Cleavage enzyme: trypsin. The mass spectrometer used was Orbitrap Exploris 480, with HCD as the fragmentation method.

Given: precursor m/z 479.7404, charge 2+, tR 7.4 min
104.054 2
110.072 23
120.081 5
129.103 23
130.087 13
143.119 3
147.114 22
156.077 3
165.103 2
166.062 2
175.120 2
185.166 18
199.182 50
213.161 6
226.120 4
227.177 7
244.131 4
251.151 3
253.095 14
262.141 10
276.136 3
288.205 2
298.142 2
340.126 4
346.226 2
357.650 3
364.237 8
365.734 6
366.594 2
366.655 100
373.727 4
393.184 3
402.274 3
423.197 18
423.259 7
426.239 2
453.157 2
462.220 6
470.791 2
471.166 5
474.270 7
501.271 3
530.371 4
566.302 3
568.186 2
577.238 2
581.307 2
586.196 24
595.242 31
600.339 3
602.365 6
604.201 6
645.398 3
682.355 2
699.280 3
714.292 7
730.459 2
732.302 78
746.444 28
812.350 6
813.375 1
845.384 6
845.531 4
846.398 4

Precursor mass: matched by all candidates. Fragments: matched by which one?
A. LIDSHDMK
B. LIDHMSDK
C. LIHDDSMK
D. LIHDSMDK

(D)
Matched b and y ions stand at 9 for A, 8 for B, 9 for C and 11 for D.

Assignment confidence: firm, 99%
Matched peaks:
104.054	imm(M)
110.072	imm(H)
129.103	y1-H2O
130.087	y1-NH3
147.114	y1
199.182	a2
227.177	b2
244.131	y2-H2O
251.151	internal IH
253.095	internal HD
262.141	y2
340.126	internal HDS
346.226	b3-H2O
357.650	y6-H2O²⁺
364.237	b3
366.655	y6²⁺
393.184	y3
423.197	y7²⁺
471.166	internal HDSM
566.302	b5
577.238	y5-H2O
595.242	y5
714.292	y6-H2O
732.302	y6
845.384	y7